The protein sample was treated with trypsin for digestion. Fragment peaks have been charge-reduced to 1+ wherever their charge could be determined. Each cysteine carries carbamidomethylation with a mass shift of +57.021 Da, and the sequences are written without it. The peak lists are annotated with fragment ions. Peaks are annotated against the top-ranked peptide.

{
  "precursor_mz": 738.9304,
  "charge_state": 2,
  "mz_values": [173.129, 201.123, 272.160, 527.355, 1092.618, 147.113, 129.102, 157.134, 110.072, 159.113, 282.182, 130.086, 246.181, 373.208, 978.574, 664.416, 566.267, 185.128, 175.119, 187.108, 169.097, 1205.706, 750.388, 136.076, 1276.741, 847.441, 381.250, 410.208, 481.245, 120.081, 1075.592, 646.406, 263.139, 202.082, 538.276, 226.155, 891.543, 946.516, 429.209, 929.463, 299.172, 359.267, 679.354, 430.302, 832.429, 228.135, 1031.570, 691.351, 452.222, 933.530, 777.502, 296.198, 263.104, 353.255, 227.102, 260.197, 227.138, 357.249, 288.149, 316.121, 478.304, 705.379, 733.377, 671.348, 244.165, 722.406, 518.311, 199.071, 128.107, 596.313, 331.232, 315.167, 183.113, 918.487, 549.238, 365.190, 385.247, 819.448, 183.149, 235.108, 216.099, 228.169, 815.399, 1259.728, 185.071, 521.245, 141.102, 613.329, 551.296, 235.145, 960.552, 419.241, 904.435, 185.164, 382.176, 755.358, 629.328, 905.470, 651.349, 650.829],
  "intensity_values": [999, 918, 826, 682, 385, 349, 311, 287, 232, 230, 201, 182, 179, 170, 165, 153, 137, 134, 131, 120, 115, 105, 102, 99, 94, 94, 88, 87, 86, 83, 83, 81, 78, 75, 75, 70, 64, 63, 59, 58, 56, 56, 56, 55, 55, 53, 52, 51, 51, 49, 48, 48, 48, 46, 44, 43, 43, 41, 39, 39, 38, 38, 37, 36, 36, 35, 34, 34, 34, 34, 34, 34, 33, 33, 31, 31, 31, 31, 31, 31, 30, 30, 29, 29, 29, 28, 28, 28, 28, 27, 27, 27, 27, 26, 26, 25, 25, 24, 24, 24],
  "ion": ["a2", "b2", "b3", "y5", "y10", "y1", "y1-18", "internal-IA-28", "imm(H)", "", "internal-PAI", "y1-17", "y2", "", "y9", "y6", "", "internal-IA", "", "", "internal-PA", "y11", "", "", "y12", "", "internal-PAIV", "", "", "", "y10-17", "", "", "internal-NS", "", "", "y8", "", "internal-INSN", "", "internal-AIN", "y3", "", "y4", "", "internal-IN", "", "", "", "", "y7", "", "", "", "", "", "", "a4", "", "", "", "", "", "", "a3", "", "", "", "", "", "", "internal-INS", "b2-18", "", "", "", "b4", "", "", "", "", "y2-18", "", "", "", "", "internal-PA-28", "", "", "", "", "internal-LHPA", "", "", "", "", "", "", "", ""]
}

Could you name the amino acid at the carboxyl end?
Lysine (K).

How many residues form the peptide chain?
It has 14 residues.

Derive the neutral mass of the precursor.
The calculation (m/z − 1.00728) × 2 returns 1475.846 Da.

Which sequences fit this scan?
* SIAINSNLHPAIVK | 0.99

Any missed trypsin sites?
None.

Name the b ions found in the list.
b2, b3 and b4.

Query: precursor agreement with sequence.
Compared with the calculated m/z (738.9303), the error amounts to +0.2 ppm.

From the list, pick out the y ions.
y1, y2, y3, y4, y5, y6, y7, y8, y9, y10, y11 and y12.